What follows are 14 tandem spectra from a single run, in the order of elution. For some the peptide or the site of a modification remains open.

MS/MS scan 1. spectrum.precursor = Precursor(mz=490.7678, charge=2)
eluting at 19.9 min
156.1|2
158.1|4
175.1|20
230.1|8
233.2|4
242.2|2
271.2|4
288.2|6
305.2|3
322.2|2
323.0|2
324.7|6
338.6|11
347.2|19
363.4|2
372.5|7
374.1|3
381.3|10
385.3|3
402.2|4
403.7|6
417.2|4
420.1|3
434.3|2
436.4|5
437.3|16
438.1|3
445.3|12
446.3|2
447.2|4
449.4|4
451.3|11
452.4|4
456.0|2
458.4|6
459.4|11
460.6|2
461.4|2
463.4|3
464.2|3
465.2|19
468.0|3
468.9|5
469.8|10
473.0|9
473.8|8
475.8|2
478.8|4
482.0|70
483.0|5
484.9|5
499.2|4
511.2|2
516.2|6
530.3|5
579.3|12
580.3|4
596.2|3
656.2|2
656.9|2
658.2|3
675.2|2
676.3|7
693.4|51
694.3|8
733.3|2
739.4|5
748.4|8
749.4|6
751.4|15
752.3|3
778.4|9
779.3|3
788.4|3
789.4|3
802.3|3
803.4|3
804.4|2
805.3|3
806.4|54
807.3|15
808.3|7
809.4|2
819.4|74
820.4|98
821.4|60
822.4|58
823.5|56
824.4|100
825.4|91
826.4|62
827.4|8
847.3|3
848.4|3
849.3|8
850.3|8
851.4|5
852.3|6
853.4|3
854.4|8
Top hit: [TMTpro]-C[Carbamidomethyl]GGAVGR
Match confidence: tentative
Peak annotations: p-H2O++ at 482.0, b6 at 806.4, y1 at 175.1, b1 at 465.2, a1 at 437.3, b6 isotope at 807.3, b3 at 579.3, y5 at 459.4, a6 at 778.4, y6 at 516.2, y1-NH3 at 158.1, y4 at 402.2, b3 isotope at 580.3, y6-NH3 at 499.2, b6-H2O at 788.4

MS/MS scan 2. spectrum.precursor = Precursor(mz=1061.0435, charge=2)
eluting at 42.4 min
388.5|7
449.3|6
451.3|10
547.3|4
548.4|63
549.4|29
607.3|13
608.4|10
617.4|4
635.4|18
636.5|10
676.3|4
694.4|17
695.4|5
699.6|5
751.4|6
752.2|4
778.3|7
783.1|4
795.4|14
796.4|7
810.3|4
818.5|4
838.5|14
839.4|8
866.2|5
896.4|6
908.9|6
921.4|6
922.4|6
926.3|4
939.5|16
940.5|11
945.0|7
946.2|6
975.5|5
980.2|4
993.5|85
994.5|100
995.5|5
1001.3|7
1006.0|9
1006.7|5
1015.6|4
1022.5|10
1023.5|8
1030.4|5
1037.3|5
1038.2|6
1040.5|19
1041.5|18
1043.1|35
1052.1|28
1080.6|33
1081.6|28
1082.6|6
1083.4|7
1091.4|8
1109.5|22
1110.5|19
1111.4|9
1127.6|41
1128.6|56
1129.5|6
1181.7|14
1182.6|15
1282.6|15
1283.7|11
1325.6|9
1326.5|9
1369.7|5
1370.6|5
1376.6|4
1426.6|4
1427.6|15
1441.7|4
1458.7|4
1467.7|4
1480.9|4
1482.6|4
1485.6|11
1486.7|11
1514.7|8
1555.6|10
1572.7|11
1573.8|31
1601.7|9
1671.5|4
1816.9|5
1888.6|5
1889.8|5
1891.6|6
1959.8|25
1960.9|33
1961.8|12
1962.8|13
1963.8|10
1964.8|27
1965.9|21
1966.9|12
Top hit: [TMTpro]-GSASSGSTTSPTC[Carbamidomethyl]SPK[TMTpro] with an M+1 precursor
Match confidence: confident
Monoisotopic mass: 2119.0712 Da; Matched intensity: 48%; Order taken from the database: G1-S2, A3-S4
Peak annotations: y6 at 993.5, y2 at 548.4, b10 at 1127.6, y7 at 1080.6, y2 isotope at 549.4, y7 isotope at 1081.6, b10-H2O at 1109.5, b10-H2O isotope at 1110.5, b9 at 1040.5, y3 at 635.4, b5 at 694.4, b8 at 939.5, y9 at 1282.6, y8 at 1181.7, b7 at 838.5, y4 at 795.4, b4 at 607.3, b13 isotope at 1486.7, b8 isotope at 940.5, b14 at 1572.7, y9 isotope at 1283.7, b13 at 1485.6, y1 at 451.3, b9-H2O at 1022.5, y3 isotope at 636.5, b12 isotope at 1326.5, b12 at 1325.6, b9-H2O isotope at 1023.5, b7 isotope at 839.4, y4 isotope at 796.4, y5 at 896.4, b8-NH3 at 922.4, b2 at 449.3, b6 at 751.4, y10 at 1369.7, b5 isotope at 695.4, y6-H2O at 975.5, y10 isotope at 1370.6, b13-H2O at 1467.7, y3-H2O at 617.4

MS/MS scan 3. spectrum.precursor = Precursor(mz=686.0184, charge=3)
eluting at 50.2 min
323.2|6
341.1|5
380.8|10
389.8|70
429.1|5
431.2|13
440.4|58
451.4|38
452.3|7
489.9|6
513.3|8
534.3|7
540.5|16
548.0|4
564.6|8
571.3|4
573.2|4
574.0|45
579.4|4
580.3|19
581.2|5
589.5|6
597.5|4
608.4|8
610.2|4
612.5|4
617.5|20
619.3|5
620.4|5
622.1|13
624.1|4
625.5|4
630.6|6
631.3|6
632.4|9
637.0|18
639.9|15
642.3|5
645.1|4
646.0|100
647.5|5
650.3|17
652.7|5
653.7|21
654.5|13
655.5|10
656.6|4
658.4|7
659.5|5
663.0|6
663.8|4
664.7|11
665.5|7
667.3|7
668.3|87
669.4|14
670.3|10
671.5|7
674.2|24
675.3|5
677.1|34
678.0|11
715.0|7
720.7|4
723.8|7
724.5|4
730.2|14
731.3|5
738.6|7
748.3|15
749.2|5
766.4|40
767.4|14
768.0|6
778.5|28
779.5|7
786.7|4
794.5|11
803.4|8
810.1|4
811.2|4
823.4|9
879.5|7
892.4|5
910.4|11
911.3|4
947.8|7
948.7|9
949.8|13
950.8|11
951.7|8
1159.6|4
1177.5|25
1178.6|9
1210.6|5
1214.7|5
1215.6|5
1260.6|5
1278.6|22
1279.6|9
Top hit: SSSSSSSGVGSPAVTPTEK[TMTpro]
Match confidence: confident
Monoisotopic mass: 2055.0292 Da; Precursor mass error: +2.0 ppm; Matched intensity: 50%; Order taken from the database: P12-V14, P16-E18
Peak annotations: y10++ at 646.0, y4++ at 389.8, y5++ at 440.4, y8++ at 574.0, b9 at 766.4, y1 at 451.4, y4 at 778.5, b14 at 1177.5, b15 at 1278.6, y9++ at 617.5, y2 or b14-H2O++ at 580.3, y10-H2O++ at 637.0, b15++ at 639.9, b9-H2O at 748.3, b11 at 910.4, b18-H2O++ at 794.5, b15 isotope at 1279.6, b10 at 823.4, b14 isotope at 1178.6, y9-H2O++ at 608.4, y1 isotope at 452.3, y5 at 879.5, y4 isotope at 779.5, b8 at 667.3, b15-H2O at 1260.6, b11-H2O at 892.4, b9-H2O isotope at 749.2, b7 at 610.2, b14-H2O at 1159.6, b11 isotope at 911.3

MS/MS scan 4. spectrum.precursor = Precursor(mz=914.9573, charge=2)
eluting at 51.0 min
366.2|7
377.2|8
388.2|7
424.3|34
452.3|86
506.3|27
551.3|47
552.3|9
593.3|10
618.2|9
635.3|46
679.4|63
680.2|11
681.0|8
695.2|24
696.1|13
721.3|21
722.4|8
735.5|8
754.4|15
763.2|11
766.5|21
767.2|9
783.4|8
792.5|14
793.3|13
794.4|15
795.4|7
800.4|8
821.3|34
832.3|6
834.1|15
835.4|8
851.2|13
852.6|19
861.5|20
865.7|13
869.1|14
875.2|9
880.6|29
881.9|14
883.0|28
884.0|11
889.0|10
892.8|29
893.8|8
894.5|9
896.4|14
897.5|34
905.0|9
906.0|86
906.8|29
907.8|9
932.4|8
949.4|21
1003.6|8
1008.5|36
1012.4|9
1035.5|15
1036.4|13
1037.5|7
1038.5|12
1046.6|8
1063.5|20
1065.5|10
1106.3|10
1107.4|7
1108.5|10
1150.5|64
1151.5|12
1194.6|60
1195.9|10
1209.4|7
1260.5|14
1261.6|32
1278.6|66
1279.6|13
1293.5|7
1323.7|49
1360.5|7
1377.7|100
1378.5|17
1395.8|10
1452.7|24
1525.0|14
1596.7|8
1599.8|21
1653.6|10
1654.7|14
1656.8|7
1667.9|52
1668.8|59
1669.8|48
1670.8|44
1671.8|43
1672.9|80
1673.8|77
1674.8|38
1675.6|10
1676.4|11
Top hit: [TMTpro]-FVQSNQGEEETTR
Match confidence: confident
Monoisotopic mass: 1827.8924 Da; Precursor mass error: +4.2 ppm; Matched intensity: 48%; Order taken from the database: none
Peak annotations: y12 at 1377.7, p-H2O++ at 906.0, b1 at 452.3, y11 at 1278.6, y10 at 1150.5, b3 at 679.4, b8 at 1194.6, b9 at 1323.7, b2 at 551.3, y5 at 635.3, b6 at 1008.5, a1 at 424.3, y7 at 821.3, y11-NH3 at 1261.6, b5 at 880.6, y4 at 506.3, b10 at 1452.7, b4 at 766.5, y8 at 949.4, y9 at 1063.5, a5 at 852.6, y12 isotope at 1378.5, b12 at 1654.7, y11-H2O at 1260.5, y11 isotope at 1279.6, y10 isotope at 1151.5, b3 isotope at 680.2, b7 at 1065.5, b2 isotope at 552.3, y3 at 377.2, y8-NH3 at 932.4, y12-NH3 at 1360.5

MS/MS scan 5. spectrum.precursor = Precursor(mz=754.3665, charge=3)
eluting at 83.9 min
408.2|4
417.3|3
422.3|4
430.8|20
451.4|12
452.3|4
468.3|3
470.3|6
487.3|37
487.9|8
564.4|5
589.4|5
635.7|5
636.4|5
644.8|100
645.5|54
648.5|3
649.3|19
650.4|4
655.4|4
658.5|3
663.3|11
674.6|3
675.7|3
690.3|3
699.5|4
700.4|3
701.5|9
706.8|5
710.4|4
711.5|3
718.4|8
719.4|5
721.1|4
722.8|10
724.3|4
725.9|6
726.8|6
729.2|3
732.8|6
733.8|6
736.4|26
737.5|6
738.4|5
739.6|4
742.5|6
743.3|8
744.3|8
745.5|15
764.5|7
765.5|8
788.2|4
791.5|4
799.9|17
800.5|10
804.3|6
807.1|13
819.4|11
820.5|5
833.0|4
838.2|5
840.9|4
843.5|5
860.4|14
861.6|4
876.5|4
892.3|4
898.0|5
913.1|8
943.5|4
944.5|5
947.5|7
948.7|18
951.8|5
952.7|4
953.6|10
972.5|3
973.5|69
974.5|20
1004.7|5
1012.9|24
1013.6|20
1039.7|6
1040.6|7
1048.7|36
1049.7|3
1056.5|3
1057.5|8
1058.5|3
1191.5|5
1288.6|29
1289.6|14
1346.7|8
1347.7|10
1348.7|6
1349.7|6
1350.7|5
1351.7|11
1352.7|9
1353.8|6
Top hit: [TMTpro]-DDNPNLPPFQRPEAEAM[Oxidation]
Match confidence: confident
Monoisotopic mass: 2260.0755 Da; Precursor mass error: +1.0 ppm; Matched intensity: 49%; Order taken from the database: D1-N3, P4-N5, P8-F9, P12-E13
Peak annotations: y11++ at 644.8, b6 at 973.5, b6++ at 487.3, b16++ at 1048.7, y11 at 1288.6, b15++ at 1012.9, b6 isotope at 974.5, b5++ at 430.8, b3 at 649.3, b14++ at 948.7, b11++ at 799.9, y11 isotope at 1289.6, b5 at 860.4, y14++ at 807.1, y7 at 819.4, y6 at 663.3, y12++ at 701.5, b13++ at 913.1, y8 at 947.5, y7 isotope at 820.5, y10 at 1191.5, b5 isotope at 861.6, b3 isotope at 650.4

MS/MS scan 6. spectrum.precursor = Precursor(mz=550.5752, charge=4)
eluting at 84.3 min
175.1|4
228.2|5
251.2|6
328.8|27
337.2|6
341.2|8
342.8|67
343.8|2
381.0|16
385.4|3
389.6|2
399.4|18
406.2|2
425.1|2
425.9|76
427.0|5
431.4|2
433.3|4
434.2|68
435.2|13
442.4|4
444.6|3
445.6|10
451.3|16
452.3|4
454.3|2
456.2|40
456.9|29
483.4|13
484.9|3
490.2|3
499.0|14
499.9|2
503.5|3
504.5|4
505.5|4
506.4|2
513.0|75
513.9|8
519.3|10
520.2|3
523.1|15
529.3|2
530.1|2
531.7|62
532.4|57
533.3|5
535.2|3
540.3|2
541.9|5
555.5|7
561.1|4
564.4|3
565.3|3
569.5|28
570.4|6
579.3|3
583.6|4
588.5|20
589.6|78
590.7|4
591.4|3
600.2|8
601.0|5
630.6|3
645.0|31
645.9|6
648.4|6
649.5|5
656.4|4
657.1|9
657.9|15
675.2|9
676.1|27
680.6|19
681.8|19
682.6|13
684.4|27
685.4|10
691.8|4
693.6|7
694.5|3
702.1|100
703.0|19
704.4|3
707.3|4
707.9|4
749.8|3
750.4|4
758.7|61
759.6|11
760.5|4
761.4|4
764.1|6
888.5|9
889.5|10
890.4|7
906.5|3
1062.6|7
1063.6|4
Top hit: [TMTpro]-ELHINLIPN[Deamidated]K[TMTpro]QDR
Match confidence: fairly confident
Monoisotopic mass: 2198.2668 Da; Precursor mass error: +2.2 ppm; Matched intensity: 59%; Order taken from the database: L2-H3, K10-D12
Peak annotations: y9++ at 702.1, y12+++ at 589.6, y4++ at 425.9, b6++ at 513.0, b1 at 434.2, b3++ at 342.8, y6++ at 531.7, y10++ at 758.7, b5++ at 456.2, y8++ at 645.0, b7++ at 569.5, b3 at 684.4, y7++ at 588.5, b4++ at 399.4, y5++ at 483.4, b1 isotope at 435.2, a2 at 519.3, b3 isotope at 685.4, b9++ at 675.2, y6 at 1062.6, y1 at 175.1, y6 isotope at 1063.6, a3 at 656.4, a1 at 406.2

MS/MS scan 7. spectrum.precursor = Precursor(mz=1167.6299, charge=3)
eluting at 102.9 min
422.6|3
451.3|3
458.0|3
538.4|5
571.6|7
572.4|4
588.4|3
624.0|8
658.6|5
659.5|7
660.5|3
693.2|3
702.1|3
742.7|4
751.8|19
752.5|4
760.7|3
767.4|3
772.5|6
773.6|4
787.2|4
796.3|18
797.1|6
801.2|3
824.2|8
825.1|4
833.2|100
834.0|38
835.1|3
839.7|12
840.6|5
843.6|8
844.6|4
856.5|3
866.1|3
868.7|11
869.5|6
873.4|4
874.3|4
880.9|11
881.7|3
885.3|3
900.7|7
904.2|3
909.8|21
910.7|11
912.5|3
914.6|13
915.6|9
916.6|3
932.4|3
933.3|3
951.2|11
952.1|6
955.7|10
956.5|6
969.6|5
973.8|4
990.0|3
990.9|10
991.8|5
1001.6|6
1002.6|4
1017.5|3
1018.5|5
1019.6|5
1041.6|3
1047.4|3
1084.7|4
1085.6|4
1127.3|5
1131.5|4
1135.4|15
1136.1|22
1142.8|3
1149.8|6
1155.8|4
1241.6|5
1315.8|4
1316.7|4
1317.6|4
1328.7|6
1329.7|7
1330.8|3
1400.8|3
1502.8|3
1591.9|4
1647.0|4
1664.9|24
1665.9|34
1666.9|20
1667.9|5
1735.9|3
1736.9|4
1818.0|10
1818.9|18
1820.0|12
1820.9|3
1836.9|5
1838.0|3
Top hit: [TMTpro]-VLAALAASTGSSSVASSAPPAASSGQTTTQSK[TMTpro] with an M+1 precursor
Match confidence: fairly confident
Monoisotopic mass: 3498.8663 Da; Matched intensity: 41%; Order taken from the database: V1-A3, T9-S11, S12-V14, P19-A22, S23-Q26, T29-Q30
Peak annotations: y14++ at 833.2, y14 at 1664.9, b18-H2O++ at 909.8, b15++ at 796.3, b7 at 914.6, b16++ at 839.7, y5 or y15++ at 868.7, b18-H2O at 1818.0, y18++ at 990.9, y17++ at 955.7, b7 isotope at 915.6, b11++ at 624.0, b6 at 843.6, b4 at 659.5, b8 at 1001.6, y10 at 1328.7, b5 at 772.5, y2 at 538.4, y6 at 969.6, b6 isotope at 844.6, b12-H2O at 1315.8, b8 isotope at 1002.6, y14-H2O at 1647.0, b3 at 588.4, y4 at 767.4, y15 at 1735.9, y1 at 451.3, b4 isotope at 660.5

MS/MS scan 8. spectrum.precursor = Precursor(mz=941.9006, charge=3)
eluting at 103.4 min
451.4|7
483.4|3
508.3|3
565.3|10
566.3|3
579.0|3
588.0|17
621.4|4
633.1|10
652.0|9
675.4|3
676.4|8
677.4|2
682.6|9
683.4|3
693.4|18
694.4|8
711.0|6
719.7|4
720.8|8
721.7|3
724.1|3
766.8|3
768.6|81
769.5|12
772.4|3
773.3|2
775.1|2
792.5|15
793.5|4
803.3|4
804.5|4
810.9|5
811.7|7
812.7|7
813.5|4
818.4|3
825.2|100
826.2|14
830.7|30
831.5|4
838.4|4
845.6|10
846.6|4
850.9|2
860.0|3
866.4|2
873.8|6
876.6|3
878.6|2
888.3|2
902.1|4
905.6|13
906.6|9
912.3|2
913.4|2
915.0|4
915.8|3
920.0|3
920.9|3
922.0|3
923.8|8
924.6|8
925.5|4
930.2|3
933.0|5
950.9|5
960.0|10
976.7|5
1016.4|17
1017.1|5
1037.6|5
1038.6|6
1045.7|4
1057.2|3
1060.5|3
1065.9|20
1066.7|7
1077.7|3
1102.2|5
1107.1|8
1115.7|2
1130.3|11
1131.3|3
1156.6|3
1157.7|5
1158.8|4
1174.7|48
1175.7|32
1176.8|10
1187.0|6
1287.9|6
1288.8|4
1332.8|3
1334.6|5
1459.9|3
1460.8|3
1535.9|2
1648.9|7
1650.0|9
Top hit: [TMTpro]-EK[TMTpro]VVAEVGDIPTALVQNK[TMTpro] with an M+1 precursor
Match confidence: confident
Monoisotopic mass: 2821.6735 Da; Matched intensity: 58%; Order taken from the database: E1-E6, G8-D9
Peak annotations: b10++ at 825.2, b9++ at 768.6, y8 at 1174.7, y8 isotope at 1175.7, b15++ at 1065.9, y3 at 693.4, y8++ at 588.0, b14++ at 1016.4, y4 at 792.5, y5 at 905.6, b6++ at 633.1, y2 at 565.3, b13++ at 960.0, b7++ at 682.6, y5 isotope at 906.6, y3 isotope at 694.4, y3-NH3 at 676.4, y1 at 451.4, b10 at 1648.9, y9 at 1287.9, y6 at 976.7, y8-NH3 at 1157.7, y4 isotope at 793.5, y9 isotope at 1288.8, y3-H2O at 675.4, y11 isotope at 1460.8, y2 isotope at 566.3, y11 at 1459.9, y7 at 1077.7, y3-NH3 isotope at 677.4, b9 at 1535.9

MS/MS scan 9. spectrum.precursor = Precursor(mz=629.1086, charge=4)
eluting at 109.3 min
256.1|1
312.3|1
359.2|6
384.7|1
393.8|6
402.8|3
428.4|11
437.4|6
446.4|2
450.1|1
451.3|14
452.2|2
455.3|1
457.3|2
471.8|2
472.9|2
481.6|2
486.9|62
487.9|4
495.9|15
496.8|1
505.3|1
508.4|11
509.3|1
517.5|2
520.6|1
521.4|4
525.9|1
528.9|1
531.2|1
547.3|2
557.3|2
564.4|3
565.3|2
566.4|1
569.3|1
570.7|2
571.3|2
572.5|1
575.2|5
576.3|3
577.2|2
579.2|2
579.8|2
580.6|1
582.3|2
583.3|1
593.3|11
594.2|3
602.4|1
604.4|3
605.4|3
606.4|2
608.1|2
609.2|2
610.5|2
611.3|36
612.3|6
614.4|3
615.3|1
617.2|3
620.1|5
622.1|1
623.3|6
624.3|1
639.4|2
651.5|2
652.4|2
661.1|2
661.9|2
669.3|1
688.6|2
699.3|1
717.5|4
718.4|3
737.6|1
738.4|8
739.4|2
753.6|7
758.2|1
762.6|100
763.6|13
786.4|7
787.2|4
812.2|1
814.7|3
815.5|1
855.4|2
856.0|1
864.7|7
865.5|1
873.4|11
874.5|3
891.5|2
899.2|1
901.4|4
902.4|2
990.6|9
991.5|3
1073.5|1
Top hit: [TMTpro]-ELGLSSVPASGGLVGVYN[Deamidated]GK[TMTpro]
Match confidence: confident
Monoisotopic mass: 2512.4034 Da; Precursor mass error: +0.8 ppm; Matched intensity: 35%; Order taken from the database: E1-G3, P8-N18
Peak annotations: y13++ at 762.6, b7++ at 495.9, y1 at 451.3, y2 at 508.4, b6-H2O at 873.4, b7 at 990.6, b4 at 717.5, b6-H2O isotope at 874.5, b3 at 604.4, b7 isotope at 991.5, y1 isotope at 452.2, b6 at 891.5, y2 isotope at 509.3

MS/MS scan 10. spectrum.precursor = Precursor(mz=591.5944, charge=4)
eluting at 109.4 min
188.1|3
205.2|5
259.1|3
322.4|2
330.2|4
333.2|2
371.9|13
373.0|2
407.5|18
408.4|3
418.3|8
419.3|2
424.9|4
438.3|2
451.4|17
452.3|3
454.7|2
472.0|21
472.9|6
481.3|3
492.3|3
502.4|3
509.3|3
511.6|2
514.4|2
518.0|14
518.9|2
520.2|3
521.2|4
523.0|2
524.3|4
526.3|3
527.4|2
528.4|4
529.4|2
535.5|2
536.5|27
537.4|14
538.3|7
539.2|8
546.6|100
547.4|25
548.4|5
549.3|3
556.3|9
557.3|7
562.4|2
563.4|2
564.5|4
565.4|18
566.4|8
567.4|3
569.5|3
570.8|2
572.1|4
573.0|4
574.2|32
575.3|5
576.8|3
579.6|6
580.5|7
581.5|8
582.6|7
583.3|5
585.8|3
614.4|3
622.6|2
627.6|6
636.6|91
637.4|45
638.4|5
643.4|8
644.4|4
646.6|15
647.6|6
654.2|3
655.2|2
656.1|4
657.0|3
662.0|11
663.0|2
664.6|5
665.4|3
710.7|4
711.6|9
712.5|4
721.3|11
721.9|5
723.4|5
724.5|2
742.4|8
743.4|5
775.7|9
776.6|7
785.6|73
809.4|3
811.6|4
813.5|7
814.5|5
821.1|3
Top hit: [TMTpro]-LPQVAEEISGPLTSANK[TMTpro] with an M+1 precursor
Match confidence: confident
Monoisotopic mass: 2361.3401 Da; Matched intensity: 54%; Order taken from the database: P2-Q3, I8-S9, P11-T13, S14-A15
Peak annotations: y8++ at 546.6, b9++ or y3 at 636.6, a5 at 785.6, b7++ at 536.5, b6++ at 472.0, y2 at 565.4, b5++ at 407.5, y1 at 451.4, y10++ at 646.6, y7++ at 518.0, b4++ at 371.9, y12++ at 775.7, b4 at 742.4, y2 isotope at 566.4, b3 at 643.4, b1 at 418.3, b5 at 813.5, b4 isotope at 743.4, y4 at 723.4, b5 isotope at 814.5, b3 isotope at 644.4, y1 isotope at 452.3, b1 isotope at 419.3

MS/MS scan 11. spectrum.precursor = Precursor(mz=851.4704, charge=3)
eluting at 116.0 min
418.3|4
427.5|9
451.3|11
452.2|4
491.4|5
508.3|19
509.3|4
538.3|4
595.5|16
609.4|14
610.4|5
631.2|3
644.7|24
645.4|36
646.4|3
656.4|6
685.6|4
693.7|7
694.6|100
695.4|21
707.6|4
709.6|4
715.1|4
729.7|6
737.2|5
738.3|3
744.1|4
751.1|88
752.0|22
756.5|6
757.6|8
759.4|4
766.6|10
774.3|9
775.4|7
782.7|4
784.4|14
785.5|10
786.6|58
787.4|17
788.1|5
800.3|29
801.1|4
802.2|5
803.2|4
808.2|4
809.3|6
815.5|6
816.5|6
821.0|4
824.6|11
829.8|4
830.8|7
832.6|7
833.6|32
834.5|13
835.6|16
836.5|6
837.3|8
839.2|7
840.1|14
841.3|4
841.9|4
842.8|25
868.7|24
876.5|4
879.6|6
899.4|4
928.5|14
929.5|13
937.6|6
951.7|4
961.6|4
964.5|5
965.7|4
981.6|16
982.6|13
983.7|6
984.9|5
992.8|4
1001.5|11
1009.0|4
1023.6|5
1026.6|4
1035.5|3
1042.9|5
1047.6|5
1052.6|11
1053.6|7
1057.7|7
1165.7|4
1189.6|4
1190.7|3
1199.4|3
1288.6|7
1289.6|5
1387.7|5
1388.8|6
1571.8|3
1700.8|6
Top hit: [TMTpro]-SYLNDEYVVIAQPFTGK[TMTpro]
Match confidence: fairly confident
Monoisotopic mass: 2551.3819 Da; Precursor mass error: +2.9 ppm; Matched intensity: 44%; Order taken from the database: S1-E6
Peak annotations: b9++ at 694.6, b10++ at 751.1, b11++ at 786.6, b8++ at 644.7, y2 at 508.3, b7++ at 595.5, y6 at 981.6, y5-H2O at 835.6, y3 at 609.4, y6 isotope at 982.6, y1 at 451.3, y7 at 1052.6, y5++ at 427.5, y7 isotope at 1053.6, b8 at 1288.6, y4 at 756.5, b9 isotope at 1388.8, y3 isotope at 610.4, b9 at 1387.7, b8 isotope at 1289.6, y2 isotope at 509.3, b6 at 1026.6, y8 at 1165.7, b7 at 1189.6, y1 isotope at 452.2, b7 isotope at 1190.7, b11 at 1571.8

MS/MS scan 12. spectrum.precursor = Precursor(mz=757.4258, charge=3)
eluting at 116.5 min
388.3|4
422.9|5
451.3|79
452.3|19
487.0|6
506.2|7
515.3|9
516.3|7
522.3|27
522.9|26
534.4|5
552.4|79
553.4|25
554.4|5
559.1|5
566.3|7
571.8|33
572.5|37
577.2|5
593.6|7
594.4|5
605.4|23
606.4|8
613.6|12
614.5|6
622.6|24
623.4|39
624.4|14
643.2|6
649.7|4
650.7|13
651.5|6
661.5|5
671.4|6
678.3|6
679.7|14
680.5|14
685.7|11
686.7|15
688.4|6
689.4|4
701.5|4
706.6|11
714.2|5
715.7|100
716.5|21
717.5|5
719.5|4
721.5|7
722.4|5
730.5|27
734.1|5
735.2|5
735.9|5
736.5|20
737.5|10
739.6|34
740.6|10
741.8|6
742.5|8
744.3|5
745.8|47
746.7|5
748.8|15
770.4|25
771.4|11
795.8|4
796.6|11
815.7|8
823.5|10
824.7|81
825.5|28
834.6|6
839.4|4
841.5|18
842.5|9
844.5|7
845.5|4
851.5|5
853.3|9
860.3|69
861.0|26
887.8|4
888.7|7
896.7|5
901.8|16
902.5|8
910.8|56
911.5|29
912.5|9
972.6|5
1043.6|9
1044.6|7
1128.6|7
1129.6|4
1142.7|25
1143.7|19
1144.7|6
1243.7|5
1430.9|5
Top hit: [TMTpro]-PISLEQAVTDAAM[Oxidation]ATK[TMTpro]
Match confidence: confident
Monoisotopic mass: 2269.2485 Da; Precursor mass error: +3.1 ppm; Matched intensity: 54%; Order taken from the database: P1-I2, S3-E5
Peak annotations: b11++ at 715.7, b13++ at 824.7, y2 at 552.4, y1 at 451.3, b14++ at 860.3, b15++ at 910.8, y3 at 623.4, b8++ at 571.8, y2 isotope at 553.4, y4 at 770.4, b8 at 1142.7, b9++ at 622.6, y3-H2O or y9-H2O++ at 605.4, y1 isotope at 452.3, b8 isotope at 1143.7, y5 at 841.5, y3 isotope at 624.4, b9-H2O++ at 613.6, b11-H2O++ at 706.6, y4 isotope at 771.4, y5-H2O at 823.5, y6 at 912.5, b2 at 515.3, y5 isotope at 842.5, b7 at 1043.6, b7 isotope at 1044.6, b5 at 844.5, y8 at 1128.6, y2-H2O at 534.4, b6 at 972.6, b9 at 1243.7, b5 isotope at 845.5, y8 isotope at 1129.6

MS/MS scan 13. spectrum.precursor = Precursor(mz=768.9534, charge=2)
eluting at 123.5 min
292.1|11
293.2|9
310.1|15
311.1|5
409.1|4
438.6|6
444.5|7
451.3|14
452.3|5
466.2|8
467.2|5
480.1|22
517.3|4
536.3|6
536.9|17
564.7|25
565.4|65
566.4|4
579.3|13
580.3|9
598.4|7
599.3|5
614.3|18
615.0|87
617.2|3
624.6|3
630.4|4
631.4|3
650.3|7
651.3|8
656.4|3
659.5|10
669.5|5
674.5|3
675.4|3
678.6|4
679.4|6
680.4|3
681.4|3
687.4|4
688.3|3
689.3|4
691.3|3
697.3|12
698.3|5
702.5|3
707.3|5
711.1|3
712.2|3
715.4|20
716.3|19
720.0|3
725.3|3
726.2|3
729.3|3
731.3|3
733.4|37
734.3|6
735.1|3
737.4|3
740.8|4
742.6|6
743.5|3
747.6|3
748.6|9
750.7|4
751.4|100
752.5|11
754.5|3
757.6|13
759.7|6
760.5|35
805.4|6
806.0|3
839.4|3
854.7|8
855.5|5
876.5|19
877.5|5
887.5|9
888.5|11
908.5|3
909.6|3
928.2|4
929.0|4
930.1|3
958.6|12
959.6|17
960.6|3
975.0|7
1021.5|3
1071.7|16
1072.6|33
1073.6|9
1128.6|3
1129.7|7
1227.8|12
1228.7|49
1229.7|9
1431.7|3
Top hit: [TMTpro]-LVLEGAALGVQY
Match confidence: fairly confident
Monoisotopic mass: 1535.8884 Da; Precursor mass error: +2.5 ppm; Matched intensity: 11%; Order taken from the database: L1-V2, E4-A6, Q11-Y12
Peak annotations: b8 at 1071.7, y2 at 310.1, y5 at 579.3, b7 at 958.6, b10 at 1227.8, y2-H2O at 292.1, b6 at 887.5, y4 at 466.2, y6 at 650.3, b3 at 630.4, y3 at 409.1, b2 at 517.3, b9 at 1128.6

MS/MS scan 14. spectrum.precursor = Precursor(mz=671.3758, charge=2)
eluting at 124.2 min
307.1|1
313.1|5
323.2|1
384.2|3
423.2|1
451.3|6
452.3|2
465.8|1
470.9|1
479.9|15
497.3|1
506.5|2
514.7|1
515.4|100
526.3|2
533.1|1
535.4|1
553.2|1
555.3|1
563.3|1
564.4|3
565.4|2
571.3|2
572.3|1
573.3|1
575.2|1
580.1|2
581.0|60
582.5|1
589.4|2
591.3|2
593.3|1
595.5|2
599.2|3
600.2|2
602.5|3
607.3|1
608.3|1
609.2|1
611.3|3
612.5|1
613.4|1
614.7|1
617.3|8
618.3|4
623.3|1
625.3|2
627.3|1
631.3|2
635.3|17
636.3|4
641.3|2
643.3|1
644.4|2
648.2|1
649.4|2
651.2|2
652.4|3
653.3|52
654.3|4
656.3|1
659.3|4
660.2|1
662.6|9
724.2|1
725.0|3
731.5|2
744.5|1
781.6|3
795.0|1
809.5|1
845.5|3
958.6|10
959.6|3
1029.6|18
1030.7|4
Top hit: [TMTpro]-ALLENIAMY
Match confidence: leaning
Peak annotations: b7 at 1029.6, b6 at 958.6, p-H2O++ at 662.6, y2 at 313.1, b7 isotope at 1030.7, b5 at 845.5, y3 at 384.2, y5 at 611.3, b6 isotope at 959.6, b3 at 602.5, y5 isotope at 612.5

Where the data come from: Origin (species): Rattus norvegicus. Experimental condition: strain: Sprague Dawley; material: supraoptic nucleus (neuronal cell bodies); group: treatments mixed within TMT plex: control and 48 h water deprivation; fraction: 12. Enzyme: trypsin. Measured on Orbitrap Fusion Lumos (CID). Low-resolution MS/MS; allow 0.5 m/z on fragment masses.